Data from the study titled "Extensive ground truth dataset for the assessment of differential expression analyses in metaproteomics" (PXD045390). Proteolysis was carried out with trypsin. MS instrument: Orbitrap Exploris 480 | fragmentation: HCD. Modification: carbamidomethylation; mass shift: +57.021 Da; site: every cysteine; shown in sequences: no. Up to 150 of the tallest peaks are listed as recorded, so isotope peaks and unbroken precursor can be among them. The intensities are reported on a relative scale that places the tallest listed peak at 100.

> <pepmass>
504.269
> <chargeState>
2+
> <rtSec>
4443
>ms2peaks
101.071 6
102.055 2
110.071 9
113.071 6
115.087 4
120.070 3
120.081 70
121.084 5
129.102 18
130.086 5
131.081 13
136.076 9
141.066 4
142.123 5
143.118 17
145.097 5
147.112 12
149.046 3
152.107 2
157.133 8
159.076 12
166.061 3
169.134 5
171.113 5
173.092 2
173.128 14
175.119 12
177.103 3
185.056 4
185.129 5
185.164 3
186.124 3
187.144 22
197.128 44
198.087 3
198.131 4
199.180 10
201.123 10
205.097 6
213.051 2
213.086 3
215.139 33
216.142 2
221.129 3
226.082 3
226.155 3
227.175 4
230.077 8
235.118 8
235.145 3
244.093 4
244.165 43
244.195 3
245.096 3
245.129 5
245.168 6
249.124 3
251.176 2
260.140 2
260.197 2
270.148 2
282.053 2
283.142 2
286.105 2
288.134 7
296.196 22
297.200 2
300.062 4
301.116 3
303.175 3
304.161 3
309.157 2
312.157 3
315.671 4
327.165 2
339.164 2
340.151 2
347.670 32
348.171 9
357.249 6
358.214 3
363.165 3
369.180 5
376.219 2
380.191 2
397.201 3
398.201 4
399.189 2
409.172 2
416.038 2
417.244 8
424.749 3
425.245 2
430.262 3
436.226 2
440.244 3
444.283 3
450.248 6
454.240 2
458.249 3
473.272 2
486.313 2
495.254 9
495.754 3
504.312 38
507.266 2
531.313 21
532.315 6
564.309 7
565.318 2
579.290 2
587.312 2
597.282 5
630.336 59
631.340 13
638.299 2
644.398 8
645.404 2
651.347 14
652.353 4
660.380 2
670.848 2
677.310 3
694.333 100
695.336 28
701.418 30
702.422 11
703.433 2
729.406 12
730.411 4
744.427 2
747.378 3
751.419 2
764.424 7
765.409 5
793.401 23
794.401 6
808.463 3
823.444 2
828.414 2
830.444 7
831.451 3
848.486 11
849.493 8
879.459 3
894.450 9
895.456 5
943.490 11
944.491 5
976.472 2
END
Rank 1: LTVPM[Oxidation]FQR, 99%
Modified residues: oxidation on M5; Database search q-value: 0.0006; Neutral mass: 1006.523 Da; Stretches of unproven order: none
What each peak is: 175.119 (y1) | 303.175 (y2) | 450.248 (y3) | 597.282 (y4) | 694.333 (y5) | 347.670 (y5^2+) | 793.401 (y6) | 397.201 (y6^2+) | 894.450 (y7) | 215.139 (b2) | 630.336 (y5-64) | 677.310 (y5-17) | 315.671 (y5-64^2+) | 729.406 (y6-64) | 197.128 (b2-18) | 296.196 (b3-18) | 187.144 (a2) | 101.071 (imm Q) | 120.081 (imm F) | 121.084 (imm F isotope) | 198.131 (b2-18 isotope) | 216.142 (b2 isotope) | 297.200 (b3-18 isotope) | 348.171 (y5^2+ isotope) | 631.340 (y5-64 isotope) | 695.336 (y5 isotope) | 730.411 (y6-64 isotope) | 794.401 (y6 isotope) | 895.456 (y7 isotope)